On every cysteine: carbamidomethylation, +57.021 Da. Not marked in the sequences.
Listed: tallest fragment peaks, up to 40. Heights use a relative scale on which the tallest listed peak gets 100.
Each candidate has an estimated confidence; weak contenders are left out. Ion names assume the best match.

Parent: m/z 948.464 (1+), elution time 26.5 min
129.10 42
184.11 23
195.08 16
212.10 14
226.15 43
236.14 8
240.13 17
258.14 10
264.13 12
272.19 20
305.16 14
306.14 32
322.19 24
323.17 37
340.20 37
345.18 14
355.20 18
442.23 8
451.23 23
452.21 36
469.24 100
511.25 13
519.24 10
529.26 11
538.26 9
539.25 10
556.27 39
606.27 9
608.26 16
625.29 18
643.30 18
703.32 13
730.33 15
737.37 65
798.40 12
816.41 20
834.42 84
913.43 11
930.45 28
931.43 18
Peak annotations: 737.37: y7 | 834.42: y8 +P | 212.10: b2 +NP | 340.20: b3 +K | 469.24: b4 +E | 556.27: b5 +S | 643.30: b6 +S | 730.33: b7 +S | 816.41: y8-H2O | 451.23: b4-H2O | 452.21: b4-NH3 | 538.26: b5-H2O | 539.25: b5-NH3 | 625.29: b6-H2O | 184.11: a2 | 930.45: precursor-H2O | 931.43: precursor-NH3 | 226.15: internal-PK | 240.13: internal-KE-H2O | 258.14: internal-KE | 345.18: internal-KES | 355.20: internal-PKE | 442.23: internal-PKES | 529.26: internal-PKESS
Top hit: NPKESSSSL
Match confidence: firm
Modified residues: none | Monoisotopic mass: 947.4560 Da | Share of listed intensity explained: 70% | From protein: General transcription factor 3C polypeptide 1 (GTF3C1, Q12789) | Species: Homo sapiens | Neutral mass: 947.457 Da

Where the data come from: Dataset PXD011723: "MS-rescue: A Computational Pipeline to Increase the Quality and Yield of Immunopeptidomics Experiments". The biological material was derived from Homo sapiens. Sample details: strain: Jurkat; material: cells; health: T-cell acute lymphoblastic leukemia; treatment: lysis with Triton X-100; dose: 0.113% (w/v); detergent concentration: high relative to critical micelle concentration; extract: HLA class I immunoprecipitation (W6/32); fraction: pooled even fractions. There was no protease digestion in this experiment. MS used: Orbitrap Fusion Lumos.